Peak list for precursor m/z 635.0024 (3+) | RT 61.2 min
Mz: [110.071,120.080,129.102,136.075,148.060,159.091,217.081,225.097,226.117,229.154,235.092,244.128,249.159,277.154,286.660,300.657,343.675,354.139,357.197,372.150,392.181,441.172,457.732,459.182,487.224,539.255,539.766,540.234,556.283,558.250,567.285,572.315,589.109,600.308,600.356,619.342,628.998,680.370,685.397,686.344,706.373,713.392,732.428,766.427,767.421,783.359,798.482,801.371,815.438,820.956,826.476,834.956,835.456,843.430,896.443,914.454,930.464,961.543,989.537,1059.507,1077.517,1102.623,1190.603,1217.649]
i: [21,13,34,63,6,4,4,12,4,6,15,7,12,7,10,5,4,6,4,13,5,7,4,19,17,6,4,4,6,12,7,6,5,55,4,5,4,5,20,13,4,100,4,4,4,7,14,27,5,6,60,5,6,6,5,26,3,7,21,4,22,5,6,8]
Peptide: DRNTLIIYLDKVSHSE
Probability: 0.99
PTMs: none
Theoretical neutral mass: 1901.9847 Da
Precursor mass error: +0.4 ppm
Explained intensity: 82%
Protein match: Complement C3 (C3, P01024)
Position in protein: 1440-1455
Species: Homo sapiens
Measured neutral mass: 1901.985 Da
Residues the ladder does not order: D1-T4
Explained peaks:
  148.060 y1+
  235.092 y2+
  372.150 y3+
  459.182 y4+
  558.250 y5+
  686.344 y6+
  343.675 y6++
  801.371 y7+
  914.454 y8+
  457.732 y8++
  1077.517 y9+
  1190.603 y10+
  487.224 b4+
  600.308 b5+
  300.657 b5++
  713.392 b6+
  357.197 b6++
  826.476 b7+
  989.537 b8+
  1102.623 b9+
  1217.649 b10+
  766.427 b13++
  834.956 b14++
  217.081 y2-H2O+
  354.139 y3-H2O+
  441.172 y4-H2O+
  540.234 y5-H2O+
  783.359 y7-H2O+
  392.181 y7-H2O++
  896.443 y8-H2O+
  1059.507 y9-H2O+
  572.315 a5+
  685.397 a6+
  798.482 a7+
  961.543 a8+
  628.998 precursor-H2O+++
  225.097 SH internal
  244.128 DK internal
  249.159 IY-CO internal
  277.154 IY internal
  110.071 Imm-H
  136.075 Imm-Y
  835.456 b14++ M+1

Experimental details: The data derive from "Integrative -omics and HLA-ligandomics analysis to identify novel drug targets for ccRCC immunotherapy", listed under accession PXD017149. Source species: Homo sapiens. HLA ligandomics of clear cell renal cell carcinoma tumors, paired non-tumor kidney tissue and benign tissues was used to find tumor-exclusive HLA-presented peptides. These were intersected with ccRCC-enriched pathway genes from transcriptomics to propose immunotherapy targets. Measurement was carried out with no protease digestion. The instrument was LTQ Orbitrap, and the fragmentation method was HCD.